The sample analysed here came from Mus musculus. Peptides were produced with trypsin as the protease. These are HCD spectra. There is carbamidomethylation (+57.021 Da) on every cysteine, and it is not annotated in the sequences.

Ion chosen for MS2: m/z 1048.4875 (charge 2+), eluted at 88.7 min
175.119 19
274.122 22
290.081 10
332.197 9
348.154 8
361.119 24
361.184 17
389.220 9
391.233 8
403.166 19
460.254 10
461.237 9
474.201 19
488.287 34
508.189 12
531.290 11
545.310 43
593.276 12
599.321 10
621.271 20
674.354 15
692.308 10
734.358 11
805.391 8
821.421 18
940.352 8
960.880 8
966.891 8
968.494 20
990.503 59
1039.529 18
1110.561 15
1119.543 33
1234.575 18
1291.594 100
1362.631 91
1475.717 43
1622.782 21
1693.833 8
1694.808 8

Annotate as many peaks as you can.
y(1)	175.12
y(3)	361.18
y(4)	460.25
y(5)	531.29
y(9)	990.50
y(10)	1119.54
y(11)	1234.58
y(12)	1291.59
y(13)	1362.63
y(14)	1475.72
y(15)	1622.78
y(16)	1693.83
b(2)	274.12
b(3)	403.17
b(4)	474.20
b(5)	621.27
b(6)	734.36
b(7)	805.39
a(5)	593.28
int(CE)	290.08
int(AFL)	332.20
int(EAF)	348.15
int(CEA)	361.12
int(FLAG)	389.22
int(EAFL)	461.24
int(CEAF)	508.19

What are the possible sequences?
LCEAFLAGDEPSFQAVADR (confidence 99%)